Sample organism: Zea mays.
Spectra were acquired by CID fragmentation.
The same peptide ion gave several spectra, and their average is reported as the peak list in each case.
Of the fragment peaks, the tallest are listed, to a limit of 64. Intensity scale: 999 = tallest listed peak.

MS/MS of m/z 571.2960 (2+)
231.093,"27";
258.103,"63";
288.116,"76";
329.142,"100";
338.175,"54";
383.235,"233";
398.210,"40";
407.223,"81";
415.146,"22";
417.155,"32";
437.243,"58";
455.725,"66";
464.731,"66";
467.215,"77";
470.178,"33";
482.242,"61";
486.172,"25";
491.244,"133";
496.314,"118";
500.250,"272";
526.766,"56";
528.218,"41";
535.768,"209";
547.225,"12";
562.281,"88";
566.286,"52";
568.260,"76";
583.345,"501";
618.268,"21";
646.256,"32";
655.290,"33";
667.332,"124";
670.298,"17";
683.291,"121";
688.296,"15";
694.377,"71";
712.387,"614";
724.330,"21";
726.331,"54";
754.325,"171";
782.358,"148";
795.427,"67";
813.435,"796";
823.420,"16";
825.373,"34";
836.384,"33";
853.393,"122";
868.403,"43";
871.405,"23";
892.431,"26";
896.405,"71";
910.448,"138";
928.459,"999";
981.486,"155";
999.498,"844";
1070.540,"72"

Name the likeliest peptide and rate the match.
AAADTESLHVK [almost certain]

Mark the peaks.
231.093,internal-TE
258.103,internal-AAD
288.116,internal-ADT
329.142,b4
338.175,internal-SLH
383.235,y3
398.210,y7-H2O^2
407.223,y7^2
417.155,internal-ADTE
437.243,internal-SLHV
455.725,y8-H2O^2
464.731,y8^2
467.215,internal-ESLH
491.244,y9-H2O^2
496.314,y4
500.250,y9^2
526.766,y10-H2O^2
535.768,y10^2
562.281,parent-H2O^2
583.345,y5
618.268,a7
646.256,b7
694.377,y6-H2O
712.387,y6
795.427,y7-H2O
813.435,y7
868.403,a9
896.405,b9
910.448,y8-H2O
928.459,y8
981.486,y9-H2O
999.498,y9
1070.540,y10

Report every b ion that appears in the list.
b4, b7 and b9.